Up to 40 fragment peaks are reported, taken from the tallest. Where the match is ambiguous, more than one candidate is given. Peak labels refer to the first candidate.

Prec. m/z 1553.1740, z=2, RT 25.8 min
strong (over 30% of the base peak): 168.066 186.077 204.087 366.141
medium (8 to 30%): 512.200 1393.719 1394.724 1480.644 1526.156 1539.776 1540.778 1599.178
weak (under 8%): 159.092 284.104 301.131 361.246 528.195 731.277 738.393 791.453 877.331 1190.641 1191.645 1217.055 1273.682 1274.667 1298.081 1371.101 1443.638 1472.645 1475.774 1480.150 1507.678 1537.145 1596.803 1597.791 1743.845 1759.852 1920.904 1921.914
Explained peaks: 361.246 y3, 791.453 y7, 301.131 b2, 284.104 b2-NH3, 168.066 ox HexNAc-2H2O, 186.077 ox HexNAc-H2O, 204.087 ox HexNAc, 366.141 ox HexHexNAc, 512.200 ox HexHexNAcFuc, 528.195 ox Hex2HexNAc, 1190.641 Y0, 1393.719 Y1, 1539.776 Y1+Fuc, 1596.803 Y2, 1920.904 Y4, 159.092 immonium W, 1191.645 Y0 13C, 1394.724 Y1 13C, 1540.778 Y1+Fuc 13C, 1921.914 Y4 13C
Suggested sequence: WNVTSLETLK plus an N-glycan near 1915 Da; its composition is open
Confidence in the match: high

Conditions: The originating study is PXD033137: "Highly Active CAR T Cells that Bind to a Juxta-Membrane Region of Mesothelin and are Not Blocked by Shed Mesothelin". The origin of the sample is Homo sapiens. Experimental condition: extract: anti-MSLN affinity-purified shed MSLN, trypsin digest; fraction: fraction 2. Peptides were generated by digestion with trypsin. Run on Orbitrap Fusion.